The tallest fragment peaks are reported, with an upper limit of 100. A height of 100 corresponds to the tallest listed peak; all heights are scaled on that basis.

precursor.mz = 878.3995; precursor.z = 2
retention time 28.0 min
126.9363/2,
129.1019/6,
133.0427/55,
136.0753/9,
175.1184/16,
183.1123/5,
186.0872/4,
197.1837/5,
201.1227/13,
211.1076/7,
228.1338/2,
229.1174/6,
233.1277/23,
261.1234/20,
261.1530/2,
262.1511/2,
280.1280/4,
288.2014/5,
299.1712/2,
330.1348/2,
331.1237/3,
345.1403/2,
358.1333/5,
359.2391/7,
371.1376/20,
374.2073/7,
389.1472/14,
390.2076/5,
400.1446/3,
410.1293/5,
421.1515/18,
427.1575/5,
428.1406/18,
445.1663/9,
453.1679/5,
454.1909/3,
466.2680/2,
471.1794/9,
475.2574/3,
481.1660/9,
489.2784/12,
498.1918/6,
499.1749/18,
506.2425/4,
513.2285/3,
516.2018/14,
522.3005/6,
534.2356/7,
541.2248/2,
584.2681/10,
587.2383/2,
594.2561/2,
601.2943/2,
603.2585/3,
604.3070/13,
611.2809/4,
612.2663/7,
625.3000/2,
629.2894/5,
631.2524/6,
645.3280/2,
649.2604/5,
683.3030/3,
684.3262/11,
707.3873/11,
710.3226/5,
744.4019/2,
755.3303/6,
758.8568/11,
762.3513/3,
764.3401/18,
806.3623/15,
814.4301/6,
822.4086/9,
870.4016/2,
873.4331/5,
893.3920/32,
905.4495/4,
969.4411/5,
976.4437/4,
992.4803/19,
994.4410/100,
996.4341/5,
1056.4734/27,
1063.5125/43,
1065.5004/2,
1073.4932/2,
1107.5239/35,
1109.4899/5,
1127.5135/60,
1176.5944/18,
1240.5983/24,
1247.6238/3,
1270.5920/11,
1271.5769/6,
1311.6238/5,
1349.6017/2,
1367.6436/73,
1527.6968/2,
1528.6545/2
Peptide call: EVC[Carbamidomethyl]PYITSSDDVQSR, secure
Molecular formula: C72H114N20O29S
Calculated mass: 1754.7781 Da
Share of listed intensity explained: 53%
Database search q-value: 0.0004
Measured neutral mass: 1754.784 Da
Fragment ions:
y9	994.4410
y12	1367.6436
immonium C(cam)	133.0427
y10	1107.5239
y8	893.3920
internal PY-CO	233.1277
internal PY	261.1234
b3-H2O	371.1376
y13++	764.3401
internal C[Carbamidomethyl]PY	421.1515
y1	175.1184
y7	806.3623
b3	389.1472
y5	604.3070
a2	201.1227
y4	489.2784
y11	1270.5920
y12++	684.3262
immonium Y	136.0753
internal C[Carbamidomethyl]PYI	534.2356
b2-H2O	211.1076
internal PYI	374.2073
b2	229.1174
b5-H2O	631.2524
y13-H2O++	755.3303
y3	390.2076
b5	649.2604
y9-H2O	976.4437
internal PYIT	475.2574
b6	762.3513
internal VQ	228.1338
y2	262.1511

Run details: Peptides were produced with trypsin as the protease. Dissociation method: HCD.